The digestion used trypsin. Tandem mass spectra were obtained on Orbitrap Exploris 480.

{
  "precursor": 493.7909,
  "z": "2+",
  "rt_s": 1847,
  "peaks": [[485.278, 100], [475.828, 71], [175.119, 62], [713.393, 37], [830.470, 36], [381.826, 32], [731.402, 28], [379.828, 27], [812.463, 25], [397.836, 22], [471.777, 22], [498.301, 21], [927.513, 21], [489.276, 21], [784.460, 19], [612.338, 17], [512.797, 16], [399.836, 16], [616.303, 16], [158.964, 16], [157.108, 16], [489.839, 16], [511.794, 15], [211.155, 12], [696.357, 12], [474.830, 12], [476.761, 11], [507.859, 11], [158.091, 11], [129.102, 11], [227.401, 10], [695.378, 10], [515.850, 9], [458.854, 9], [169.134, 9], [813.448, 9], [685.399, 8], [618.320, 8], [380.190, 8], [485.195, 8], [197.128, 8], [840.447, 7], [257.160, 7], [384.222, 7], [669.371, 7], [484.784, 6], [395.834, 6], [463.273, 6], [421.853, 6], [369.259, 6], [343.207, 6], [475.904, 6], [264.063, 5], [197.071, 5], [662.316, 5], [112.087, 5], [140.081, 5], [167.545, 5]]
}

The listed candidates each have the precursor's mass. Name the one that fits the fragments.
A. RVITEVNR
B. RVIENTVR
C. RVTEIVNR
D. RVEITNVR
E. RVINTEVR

RVIENTVR, candidate B.

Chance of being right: 99%
Annotated peaks:
mz,ion
175.119,y1
489.276,y4
618.320,y5
731.402,y6
830.470,y7
369.259,b3
498.301,b4
612.338,b5
713.393,b6
812.463,b7
157.108,y1-H2O
158.091,y1-NH3
257.160,y2-NH3
813.448,y7-NH3
695.378,b6-H2O
696.357,b6-NH3
685.399,a6
784.460,a7
484.784,prec-H2O++
485.278,prec-NH3++
112.087,imm R-NH3